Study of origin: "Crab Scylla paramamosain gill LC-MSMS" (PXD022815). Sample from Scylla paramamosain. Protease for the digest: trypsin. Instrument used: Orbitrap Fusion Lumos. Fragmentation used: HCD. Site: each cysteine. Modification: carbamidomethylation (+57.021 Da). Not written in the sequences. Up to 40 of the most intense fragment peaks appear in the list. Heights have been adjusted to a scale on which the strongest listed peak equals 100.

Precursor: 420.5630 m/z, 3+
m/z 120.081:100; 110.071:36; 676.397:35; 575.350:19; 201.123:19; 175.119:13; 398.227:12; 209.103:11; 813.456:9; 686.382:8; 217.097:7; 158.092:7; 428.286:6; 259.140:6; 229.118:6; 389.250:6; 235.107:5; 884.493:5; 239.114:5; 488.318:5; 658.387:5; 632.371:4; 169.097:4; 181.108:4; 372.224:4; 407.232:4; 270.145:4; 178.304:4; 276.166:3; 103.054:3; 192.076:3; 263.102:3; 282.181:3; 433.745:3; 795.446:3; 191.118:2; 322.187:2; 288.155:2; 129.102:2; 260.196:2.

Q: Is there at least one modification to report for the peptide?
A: No, none to report.

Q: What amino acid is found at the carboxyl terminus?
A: R (arginine).

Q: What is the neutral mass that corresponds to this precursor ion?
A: Using (m/z − 1.00728) × 3, the mass is 1258.667 Da.

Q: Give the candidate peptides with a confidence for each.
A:
#1 FDLAHTSVLTR (99%)

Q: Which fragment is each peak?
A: y1 175.119, y2 276.166, y3 389.250, y4 488.318, y5 575.350, y6 676.397, y7 813.456, y7++ 407.232, y8 884.493, b2 263.102, y1-NH3 158.092, y2-NH3 259.140, y3-NH3 372.224, y6-H2O 658.387, y7-H2O 795.446, y7-H2O++ 398.227, y8-H2O++ 433.745, a2 235.107, int AH-CO 181.108, int DL-CO 201.123, int AH 209.103, int DL 229.118, int HT 239.114, int TSV-H2O 270.145, int TSV 288.155, int LAH 322.187, imm(H) 110.071, imm(F) 120.081

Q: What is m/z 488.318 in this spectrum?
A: m/z 488.318 is y4: the last 4 residues (VLTR), charge 1+.